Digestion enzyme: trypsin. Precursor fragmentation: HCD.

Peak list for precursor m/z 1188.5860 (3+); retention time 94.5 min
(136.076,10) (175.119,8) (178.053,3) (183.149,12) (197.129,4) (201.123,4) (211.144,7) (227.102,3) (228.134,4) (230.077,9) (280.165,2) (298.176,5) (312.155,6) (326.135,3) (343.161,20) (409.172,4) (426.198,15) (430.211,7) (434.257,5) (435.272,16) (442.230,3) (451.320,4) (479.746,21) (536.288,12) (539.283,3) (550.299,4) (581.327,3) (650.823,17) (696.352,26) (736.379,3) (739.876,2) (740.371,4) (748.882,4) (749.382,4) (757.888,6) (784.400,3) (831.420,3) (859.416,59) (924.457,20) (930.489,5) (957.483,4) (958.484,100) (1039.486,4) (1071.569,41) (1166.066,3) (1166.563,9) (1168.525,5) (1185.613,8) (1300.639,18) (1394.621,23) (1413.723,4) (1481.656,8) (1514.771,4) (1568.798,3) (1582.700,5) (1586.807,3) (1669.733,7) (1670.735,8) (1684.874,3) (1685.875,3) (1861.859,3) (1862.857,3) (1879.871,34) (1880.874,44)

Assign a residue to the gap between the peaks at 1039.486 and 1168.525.
Measured gap 129.039 versus residue mass 129.043: a match to glutamate (E).

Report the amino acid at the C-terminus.
Arginine [R].

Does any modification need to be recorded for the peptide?
Yes. Present: a TMTpro tag on the N-terminus.

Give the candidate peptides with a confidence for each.
[TMTpro]-EFDYVINDLTAVPISTSPEEDSTWDFLR
Confidence: 99%

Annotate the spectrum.
958.48 -> b5, 859.42 -> b4, 1880.87 -> y16 M+1, 1071.57 -> b6, 1879.87 -> y16, 696.35 -> b3, 1394.62 -> y11, 924.46 -> y7, 343.16 -> int(IND), 1300.64 -> b8, 435.27 -> y3, 183.15 -> int(PI-CO), 136.08 -> imm. Y, 230.08 -> int(ND), 1185.61 -> b7, 175.12 -> y1, 1670.74 -> y14 M+1, 1481.66 -> y12, 1669.73 -> y14, 211.14 -> int(PI), 434.26 -> b1, 1582.70 -> y13, 298.18 -> int(PIS), 1168.53 -> y9, 930.49 -> a5, 228.13 -> int(IN), 1039.49 -> y8, 1413.72 -> b9, 550.30 -> y4, 197.13 -> int(VP), 1514.77 -> b10, 201.12 -> int(IS), 831.42 -> a4, 1685.88 -> b12 M+1, 442.23 -> int(VIND), 1862.86 -> y16-NH3, 736.38 -> y5, 581.33 -> b2, 1684.87 -> b12, 227.10 -> int(PE), 1861.86 -> y16-H2O, 280.17 -> int(PIS-H2O)

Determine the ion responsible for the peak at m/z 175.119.
Identity of m/z 175.119: y1 - the last residue (R), charge 1+.

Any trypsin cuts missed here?
Missed sites: 0.